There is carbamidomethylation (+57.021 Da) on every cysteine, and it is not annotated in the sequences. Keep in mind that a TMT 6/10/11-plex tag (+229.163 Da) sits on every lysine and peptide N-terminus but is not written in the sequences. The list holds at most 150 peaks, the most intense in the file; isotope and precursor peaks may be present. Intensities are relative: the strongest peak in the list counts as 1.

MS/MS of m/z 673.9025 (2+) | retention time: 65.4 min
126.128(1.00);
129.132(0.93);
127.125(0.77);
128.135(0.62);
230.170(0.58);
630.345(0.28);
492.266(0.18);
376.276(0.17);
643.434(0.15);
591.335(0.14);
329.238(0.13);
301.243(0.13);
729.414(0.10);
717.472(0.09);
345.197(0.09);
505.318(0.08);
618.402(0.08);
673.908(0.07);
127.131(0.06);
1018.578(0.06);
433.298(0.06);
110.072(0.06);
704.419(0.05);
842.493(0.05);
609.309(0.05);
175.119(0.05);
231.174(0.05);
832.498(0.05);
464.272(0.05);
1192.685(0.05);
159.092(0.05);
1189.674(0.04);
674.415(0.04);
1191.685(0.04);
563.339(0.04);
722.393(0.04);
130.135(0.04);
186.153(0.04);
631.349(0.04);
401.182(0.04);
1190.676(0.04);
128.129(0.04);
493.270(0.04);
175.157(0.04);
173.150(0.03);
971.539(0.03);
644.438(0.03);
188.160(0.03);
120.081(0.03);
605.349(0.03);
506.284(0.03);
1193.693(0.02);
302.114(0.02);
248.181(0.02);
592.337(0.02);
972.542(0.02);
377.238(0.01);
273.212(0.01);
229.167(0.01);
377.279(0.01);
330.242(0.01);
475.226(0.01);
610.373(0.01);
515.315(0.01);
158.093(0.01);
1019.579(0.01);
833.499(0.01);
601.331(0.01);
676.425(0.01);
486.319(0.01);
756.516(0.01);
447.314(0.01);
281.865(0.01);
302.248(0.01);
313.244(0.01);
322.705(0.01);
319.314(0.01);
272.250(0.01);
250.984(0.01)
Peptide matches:
- VWDVIEK [0.99]
Chemical formula: C58[13C]8H105N11[15N]2O16 | Calculated mass: 1345.8011 Da | Precursor mass error: -7.9 ppm | Matched intensity: 77% | Cleavages seen: 6 of 6 | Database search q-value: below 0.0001 | Source protein: Complement C3 (c3a.2, Q3MU74) | Position in protein: 612-618 | Species: Danio rerio | Measured neutral mass: 1345.790 Da | Residues whose order the peaks leave open: none
Fragment ions: 126.128 reporter, 127.125 reporter, 127.131 reporter, 128.129 reporter, 128.135 reporter, 129.132 reporter, 130.135 reporter, 159.092 W immonium, 230.170 whole tag, 231.174 whole tag 13C, 301.243 a1, 302.248 a1 13C, 329.238 b1, 330.242 b1 13C, 376.276 y1, 377.279 y1 13C, 401.182 WDV internal, 505.318 y2, 515.315 b2, 618.402 y3, 630.345 b3, 631.349 b3 13C, 673.908 precursor++, 674.415 precursor++ 13C, 717.472 y4, 729.414 b4, 832.498 y5, 833.499 y5 13C, 842.493 b5, 971.539 b6, 972.542 b6 13C, 1018.578 y6, 1019.579 y6 13C
Likely co-fragmented peptide: DFVIPIGK/2 at m/z 673.92, with 433.298 y2, 492.266 b2, 591.335 b3, 643.434 y4, 704.419 b4, 756.516 y5

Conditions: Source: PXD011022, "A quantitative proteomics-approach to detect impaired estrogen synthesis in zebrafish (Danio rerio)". Origin (species): Danio rerio. Experimental condition: material: testis; time: 21 days exposure. Proteins were cut into peptides with trypsin. The data come from Q Exactive.